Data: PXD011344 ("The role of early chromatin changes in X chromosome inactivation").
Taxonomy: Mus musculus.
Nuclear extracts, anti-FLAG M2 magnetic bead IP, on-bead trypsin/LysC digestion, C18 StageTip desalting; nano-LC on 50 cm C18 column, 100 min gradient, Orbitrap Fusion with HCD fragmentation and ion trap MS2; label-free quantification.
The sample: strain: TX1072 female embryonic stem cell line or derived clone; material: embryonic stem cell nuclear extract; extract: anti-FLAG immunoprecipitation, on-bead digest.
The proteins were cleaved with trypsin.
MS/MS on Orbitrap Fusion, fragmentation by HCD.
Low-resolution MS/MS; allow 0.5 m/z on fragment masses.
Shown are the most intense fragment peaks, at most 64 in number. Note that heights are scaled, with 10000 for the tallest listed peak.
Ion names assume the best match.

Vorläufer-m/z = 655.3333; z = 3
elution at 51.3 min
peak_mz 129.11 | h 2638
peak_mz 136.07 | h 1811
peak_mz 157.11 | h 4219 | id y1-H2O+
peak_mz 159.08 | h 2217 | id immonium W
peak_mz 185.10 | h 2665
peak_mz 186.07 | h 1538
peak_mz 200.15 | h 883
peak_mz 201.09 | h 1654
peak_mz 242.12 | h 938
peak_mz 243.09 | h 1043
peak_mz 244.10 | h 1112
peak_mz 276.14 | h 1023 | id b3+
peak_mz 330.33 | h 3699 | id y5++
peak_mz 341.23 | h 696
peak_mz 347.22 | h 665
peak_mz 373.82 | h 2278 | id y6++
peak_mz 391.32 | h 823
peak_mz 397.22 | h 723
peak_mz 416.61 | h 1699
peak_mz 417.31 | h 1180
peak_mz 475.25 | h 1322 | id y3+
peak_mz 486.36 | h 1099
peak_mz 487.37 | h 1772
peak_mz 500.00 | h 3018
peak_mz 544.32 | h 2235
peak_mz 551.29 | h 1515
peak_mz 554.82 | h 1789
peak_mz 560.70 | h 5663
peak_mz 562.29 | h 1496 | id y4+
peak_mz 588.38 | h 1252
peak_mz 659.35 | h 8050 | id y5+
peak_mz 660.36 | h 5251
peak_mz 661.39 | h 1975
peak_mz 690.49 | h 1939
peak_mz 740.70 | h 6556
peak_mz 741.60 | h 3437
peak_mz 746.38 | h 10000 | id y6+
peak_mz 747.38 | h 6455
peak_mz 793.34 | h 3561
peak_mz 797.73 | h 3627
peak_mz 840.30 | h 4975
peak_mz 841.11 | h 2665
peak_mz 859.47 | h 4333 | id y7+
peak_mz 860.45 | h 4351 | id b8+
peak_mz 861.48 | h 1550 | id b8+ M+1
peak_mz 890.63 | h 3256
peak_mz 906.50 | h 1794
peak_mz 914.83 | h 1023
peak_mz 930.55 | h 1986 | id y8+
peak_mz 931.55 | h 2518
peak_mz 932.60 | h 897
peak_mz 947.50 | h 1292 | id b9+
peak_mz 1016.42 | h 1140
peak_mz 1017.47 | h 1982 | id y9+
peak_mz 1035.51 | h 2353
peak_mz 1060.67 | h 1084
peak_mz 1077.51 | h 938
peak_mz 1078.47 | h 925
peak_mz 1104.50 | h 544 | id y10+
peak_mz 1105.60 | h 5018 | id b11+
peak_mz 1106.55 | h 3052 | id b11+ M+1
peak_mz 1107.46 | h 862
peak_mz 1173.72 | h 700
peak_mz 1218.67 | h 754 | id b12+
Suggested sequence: STSRLDSLSSAISPSWNR [confident, 99%]
Modified residues: none
Formula: C82H134N26O30
Theoretical neutral mass: 1962.9759 Da
Explained intensity: 38%
Bond coverage: 9 of 17
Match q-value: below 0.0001
Protein: Unconventional myosin-XVIIIa (Myo18a, A0A4Y5WWJ7)
Protein positions: 2125-2142
Precursor neutral mass: 1962.978 Da
Residues the ladder does not order: S1-S3, R4-L8, W16-R18